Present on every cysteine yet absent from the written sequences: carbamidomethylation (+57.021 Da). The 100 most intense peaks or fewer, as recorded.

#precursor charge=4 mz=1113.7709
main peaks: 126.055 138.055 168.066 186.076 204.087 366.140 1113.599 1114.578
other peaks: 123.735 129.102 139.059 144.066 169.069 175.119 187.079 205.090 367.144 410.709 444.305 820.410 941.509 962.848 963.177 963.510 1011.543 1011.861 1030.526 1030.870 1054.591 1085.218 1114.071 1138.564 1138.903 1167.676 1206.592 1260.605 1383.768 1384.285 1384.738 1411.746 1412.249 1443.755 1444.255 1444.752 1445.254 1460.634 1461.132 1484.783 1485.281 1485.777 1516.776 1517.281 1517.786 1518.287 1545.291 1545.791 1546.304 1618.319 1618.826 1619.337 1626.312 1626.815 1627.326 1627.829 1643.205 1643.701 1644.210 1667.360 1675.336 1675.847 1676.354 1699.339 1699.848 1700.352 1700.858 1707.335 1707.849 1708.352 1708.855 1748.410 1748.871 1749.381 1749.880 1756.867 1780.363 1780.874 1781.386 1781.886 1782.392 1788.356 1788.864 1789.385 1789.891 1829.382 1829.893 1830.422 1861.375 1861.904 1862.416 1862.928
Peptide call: KIESINQQLLPLGN[Glycan:HexNAc4Hex5Fuc1]ISDNM[Oxidation]DRIR
Assignment confidence: 90%
Could also be: -
Monoisotopic mass: 4451.0518 Da
Precursor mass error: +0.6 ppm
From protein: Laminin subunit alpha-3 (LAMA3, Q16787)
Organism: Homo sapiens
Order not shown by the fragments: K1-Q8, P11-D17, N18-D20, R21-I22
Ions assigned: HexNAc fragment oxonium at 138.06 | HexNAc fragment oxonium isotope at 139.06 | HexNAc fragment oxonium at 144.07 | HexNAc-2H2O oxonium at 168.07 | HexNAc-2H2O oxonium isotope at 169.07 | y1 at 175.12 | HexNAc-H2O oxonium at 186.08 | HexNAc-H2O oxonium isotope at 187.08 | HexNAc oxonium at 204.09 | HexNAc oxonium isotope at 205.09 | HexHexNAc oxonium at 366.14 | HexHexNAc oxonium isotope at 367.14 | y6++ at 410.71 | y3 at 444.31 | y6 at 820.41 | b8 at 941.51 | Y1+++ at 962.85 | Y1+++ isotope at 963.18 | Y1+++ 2nd isotope at 963.51 | Y2+++ at 1030.53 | b9 at 1054.59 | Y4+++ at 1138.56 | Y4+++ isotope at 1138.90 | b10 at 1167.68 | Y1++ at 1443.76 | Y1++ isotope at 1444.26 | Y1++ 2nd isotope at 1444.75 | Y1++ 3rd isotope at 1445.25 | Y2++ at 1545.29 | Y2++ isotope at 1545.79 | Y2++ 2nd isotope at 1546.30 | Y2+Fuc++ at 1618.32 | Y2+Fuc++ isotope at 1618.83 | Y2+Fuc++ 2nd isotope at 1619.34 | Y3++ at 1626.31 | Y3++ isotope at 1626.82 | Y3++ 2nd isotope at 1627.33 | Y3++ 3rd isotope at 1627.83 | Y4++ at 1707.34 | Y4++ isotope at 1707.85 | Y4++ 2nd isotope at 1708.35 | Y4++ 3rd isotope at 1708.86

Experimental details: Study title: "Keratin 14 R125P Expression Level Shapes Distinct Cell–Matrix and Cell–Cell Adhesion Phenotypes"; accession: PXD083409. The material is from Homo sapiens. Sample conditions: material: integrin adhesion complexes from keratinocytes; time: 72 h culture; extract: DTBP-crosslinked integrin adhesion complex isolation, in-gel trypsin digestion. Protease for the digest: trypsin. Spectra were acquired on Q Exactive HF.